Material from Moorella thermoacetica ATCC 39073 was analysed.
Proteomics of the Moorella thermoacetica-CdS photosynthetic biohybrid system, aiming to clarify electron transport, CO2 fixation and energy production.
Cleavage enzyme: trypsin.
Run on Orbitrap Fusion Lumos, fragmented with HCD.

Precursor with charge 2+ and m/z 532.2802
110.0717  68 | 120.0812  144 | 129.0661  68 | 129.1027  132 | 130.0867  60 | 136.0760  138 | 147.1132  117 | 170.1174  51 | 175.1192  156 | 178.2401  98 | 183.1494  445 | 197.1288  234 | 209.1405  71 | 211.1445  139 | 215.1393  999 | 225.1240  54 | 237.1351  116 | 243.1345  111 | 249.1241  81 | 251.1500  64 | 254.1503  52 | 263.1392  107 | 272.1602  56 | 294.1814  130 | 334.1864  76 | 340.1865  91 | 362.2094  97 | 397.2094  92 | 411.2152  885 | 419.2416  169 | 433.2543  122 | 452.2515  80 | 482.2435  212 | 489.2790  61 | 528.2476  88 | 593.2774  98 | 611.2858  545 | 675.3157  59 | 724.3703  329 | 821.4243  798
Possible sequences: {"EIPIEGMFK": 0.99}
Chemical formula: C49H78N10O14S; Calculated mass: 1062.5420 Da; Error: +3.6 ppm; Explained intensity: 74%; Cleavages seen: 6 of 8; Order not fixed by the main ion series: E1-I2, G6-M7
Explained peaks: 215.1393 is a2; 411.2152 is y7^2+; 821.4243 is y7; 611.2858 is y5; 183.1494 is internal-IP-CO; 724.3703 is y6; 482.2435 is y4; 120.0812 is imm F; 211.1445 is internal-IP; 129.1027 is y1-H2O; 294.1814 is y2; 147.1132 is y1; 243.1345 is b2; 593.2774 is y5-H2O; 397.2094 is internal-PIEG; 340.1865 is b3; 528.2476 is internal-PIEGM; 130.0867 is y1-NH3; 675.3157 is internal-PIEGMF; 225.1240 is b2-H2O